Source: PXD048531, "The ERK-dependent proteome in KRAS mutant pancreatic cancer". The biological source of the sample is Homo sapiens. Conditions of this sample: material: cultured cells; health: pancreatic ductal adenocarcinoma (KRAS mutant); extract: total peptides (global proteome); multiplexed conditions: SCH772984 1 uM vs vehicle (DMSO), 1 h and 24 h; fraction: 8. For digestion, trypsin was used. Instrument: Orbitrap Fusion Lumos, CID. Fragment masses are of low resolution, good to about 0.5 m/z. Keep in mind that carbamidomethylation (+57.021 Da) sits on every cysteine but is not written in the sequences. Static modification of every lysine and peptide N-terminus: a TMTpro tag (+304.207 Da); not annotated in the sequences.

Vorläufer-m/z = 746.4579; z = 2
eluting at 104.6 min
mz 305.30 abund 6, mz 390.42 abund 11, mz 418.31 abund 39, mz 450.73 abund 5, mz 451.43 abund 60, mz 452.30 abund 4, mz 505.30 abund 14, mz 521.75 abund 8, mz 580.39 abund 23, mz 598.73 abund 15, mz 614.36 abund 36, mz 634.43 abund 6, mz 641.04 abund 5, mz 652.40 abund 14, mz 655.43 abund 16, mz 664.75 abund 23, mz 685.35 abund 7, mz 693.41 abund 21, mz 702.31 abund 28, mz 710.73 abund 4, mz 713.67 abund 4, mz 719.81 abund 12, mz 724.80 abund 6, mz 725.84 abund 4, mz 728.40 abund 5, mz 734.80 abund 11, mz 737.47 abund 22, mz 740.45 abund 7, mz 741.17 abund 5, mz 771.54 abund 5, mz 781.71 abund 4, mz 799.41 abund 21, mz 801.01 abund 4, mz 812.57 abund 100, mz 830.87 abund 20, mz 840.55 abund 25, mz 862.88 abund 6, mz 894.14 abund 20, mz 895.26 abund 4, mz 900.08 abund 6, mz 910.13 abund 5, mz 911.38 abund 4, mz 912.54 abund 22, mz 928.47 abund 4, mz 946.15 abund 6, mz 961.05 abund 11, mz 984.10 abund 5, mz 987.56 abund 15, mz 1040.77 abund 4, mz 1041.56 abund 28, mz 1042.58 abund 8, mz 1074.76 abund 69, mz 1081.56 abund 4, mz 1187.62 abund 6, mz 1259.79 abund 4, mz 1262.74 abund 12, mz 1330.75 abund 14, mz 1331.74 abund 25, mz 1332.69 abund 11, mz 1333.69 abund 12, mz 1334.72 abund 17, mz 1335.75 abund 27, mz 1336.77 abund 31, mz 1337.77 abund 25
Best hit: ISFFLEK [confident]
Modifications: only the fixed ones
Mass error: +1.2 ppm
Backbone bonds with an ion: 6 of 6
Protein: Sororin (CDCA5, Q96FF9)
Organism: Homo sapiens
Peaks accounted for: y6 1074.76 | y1 451.43 | b1 418.31 | b6 1041.56 | y4 840.55 | y2 580.39 | parent-H2O(2+) 737.47 | b5 912.54 | b4 799.41 | y3 693.41 | y5 987.56 | b3 652.40 | b2 505.30 | a1 390.42 | b6+i 1042.58 | b3-H2O 634.43 | a4 771.54 | y1+i 452.30